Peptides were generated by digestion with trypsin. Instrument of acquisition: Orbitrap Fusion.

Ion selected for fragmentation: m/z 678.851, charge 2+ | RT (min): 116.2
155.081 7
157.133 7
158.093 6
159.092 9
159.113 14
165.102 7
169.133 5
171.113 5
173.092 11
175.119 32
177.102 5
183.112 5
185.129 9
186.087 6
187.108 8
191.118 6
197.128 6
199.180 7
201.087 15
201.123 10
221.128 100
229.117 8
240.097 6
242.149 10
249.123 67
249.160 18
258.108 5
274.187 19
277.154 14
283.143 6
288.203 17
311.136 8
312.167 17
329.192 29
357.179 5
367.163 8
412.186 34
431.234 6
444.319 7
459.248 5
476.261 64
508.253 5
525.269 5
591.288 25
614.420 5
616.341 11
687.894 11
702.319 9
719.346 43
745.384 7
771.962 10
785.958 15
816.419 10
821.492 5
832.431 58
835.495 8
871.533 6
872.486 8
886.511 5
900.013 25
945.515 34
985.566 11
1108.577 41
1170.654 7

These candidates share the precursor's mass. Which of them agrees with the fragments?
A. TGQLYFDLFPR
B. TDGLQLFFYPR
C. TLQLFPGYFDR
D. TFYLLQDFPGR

Candidate D, TFYLLQDFPGR.

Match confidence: 99%
Assigned peaks: 155.081 [int PG]; 158.093 [y1-NH3]; 175.119 [y1]; 221.128 [a2]; 242.149 [int LQ]; 249.123 [b2]; 249.160 [int YL-CO]; 277.154 [int YL]; 283.143 [int FY-CO]; 311.136 [int FY]; 312.167 [y3-NH3]; 329.192 [y3]; 357.179 [int LQD]; 412.186 [b3]; 476.261 [y4]; 525.269 [b4]; 591.288 [y5]; 702.319 [y6-NH3]; 719.346 [y6]; 832.431 [y7]; 945.515 [y8]; 1108.577 [y9]